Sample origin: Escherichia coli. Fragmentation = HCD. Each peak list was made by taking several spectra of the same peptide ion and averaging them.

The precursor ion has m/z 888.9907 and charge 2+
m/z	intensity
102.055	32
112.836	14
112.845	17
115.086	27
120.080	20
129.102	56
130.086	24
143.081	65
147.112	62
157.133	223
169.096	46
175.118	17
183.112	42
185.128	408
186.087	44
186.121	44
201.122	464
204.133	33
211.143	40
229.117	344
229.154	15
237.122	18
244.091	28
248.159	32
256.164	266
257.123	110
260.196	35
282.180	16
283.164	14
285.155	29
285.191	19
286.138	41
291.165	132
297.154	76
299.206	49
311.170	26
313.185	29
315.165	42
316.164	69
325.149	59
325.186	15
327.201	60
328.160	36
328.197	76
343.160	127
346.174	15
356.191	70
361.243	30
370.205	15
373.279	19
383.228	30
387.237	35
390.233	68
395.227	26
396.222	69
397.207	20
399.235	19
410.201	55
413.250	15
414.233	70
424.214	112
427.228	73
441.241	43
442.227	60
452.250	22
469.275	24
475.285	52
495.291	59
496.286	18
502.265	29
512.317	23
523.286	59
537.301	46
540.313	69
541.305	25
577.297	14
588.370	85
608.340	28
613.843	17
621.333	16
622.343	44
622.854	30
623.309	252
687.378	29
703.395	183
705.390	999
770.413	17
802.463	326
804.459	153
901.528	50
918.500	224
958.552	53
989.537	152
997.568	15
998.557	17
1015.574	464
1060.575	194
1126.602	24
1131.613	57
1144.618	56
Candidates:
#1 EIK[Hex]IAAANVPAFVSGK: 99%
PTMs: a hexose on K3
Chemical formula: C80H133N19O26
Calculated mass: 1775.9669 Da
Share of listed intensity explained: 38%
Source protein: DNA-binding protein HU-alpha (hupA, P0ACF0)
Taxon: Escherichia coli
Interpreted peaks: y1 147.112, y2 204.133, y3 291.165, y4 390.233, y5 537.301, y6 608.340, y7 705.390, y8 804.459, y9 918.500, y10 989.537, y11 1060.575, y12 1131.613, y13++ 622.854, y1-H2O 129.102, y1-NH3 130.086, y2-H2O 186.121, y7-H2O 687.378, y13-H2O++ 613.843, a1 102.055, internal IAA 256.164, internal AAN 257.123, internal ANV 285.155, internal NVP 311.170, internal PAF 316.164, internal IAAA 327.201, internal AAAN 328.160, internal AANV 356.191, internal PAFVS 502.265, immonium F 120.080